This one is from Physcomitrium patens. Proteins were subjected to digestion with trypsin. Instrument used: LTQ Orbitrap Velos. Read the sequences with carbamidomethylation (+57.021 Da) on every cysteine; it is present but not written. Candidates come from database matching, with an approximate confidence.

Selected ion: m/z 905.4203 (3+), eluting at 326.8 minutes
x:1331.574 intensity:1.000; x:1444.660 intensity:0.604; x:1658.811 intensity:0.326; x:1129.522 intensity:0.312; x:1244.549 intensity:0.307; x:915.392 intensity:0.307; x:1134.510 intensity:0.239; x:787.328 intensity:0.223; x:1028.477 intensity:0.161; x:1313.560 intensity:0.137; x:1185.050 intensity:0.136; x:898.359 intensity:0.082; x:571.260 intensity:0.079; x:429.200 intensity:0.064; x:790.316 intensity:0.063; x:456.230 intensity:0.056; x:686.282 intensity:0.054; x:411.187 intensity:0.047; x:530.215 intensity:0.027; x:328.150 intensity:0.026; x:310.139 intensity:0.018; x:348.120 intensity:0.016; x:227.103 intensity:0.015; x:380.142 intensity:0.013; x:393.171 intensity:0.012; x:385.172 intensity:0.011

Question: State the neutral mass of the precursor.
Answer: The expression (m/z − 1.00728) × 3 evaluates to 2713.239 Da.

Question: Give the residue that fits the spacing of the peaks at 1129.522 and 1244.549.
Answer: Spacing 115.027 -> aspartate (D), residue mass 115.027.

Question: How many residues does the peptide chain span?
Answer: The peptide has 24 residues.

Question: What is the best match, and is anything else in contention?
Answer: (ac)-TTTTYTDMVTLLSDTLQTDDGHSR
Confidence in the match: confident

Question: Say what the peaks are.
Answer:
ion	m/z
b2-18	227.103
b3-18	328.150
TDM internal	348.120
YTD internal	380.142
y7-18^2	385.172
b4-18	429.200
y4	456.230
y5	571.260
y6	686.282
y7	787.328
y8-17	898.359
y8	915.392
y9	1028.477
y10	1129.522
y20^2	1134.510
y21^2	1185.050
y11	1244.549
y12-18	1313.560
y12	1331.574
y13	1444.660
y15	1658.811

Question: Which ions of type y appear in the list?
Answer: y4, y5, y6, y7, y8, y9, y10, y11, y12, y13, y15, y20 and y21.

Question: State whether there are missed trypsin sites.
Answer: None were missed.

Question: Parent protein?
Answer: Pyruvate kinase (LOC112286572, A0A2K1K1G8), residues 2 to 25.

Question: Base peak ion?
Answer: Ion: y12. m/z: 1331.574. Corresponds to the last 12 residues (SDTLQTDDGHSR), charge 1+.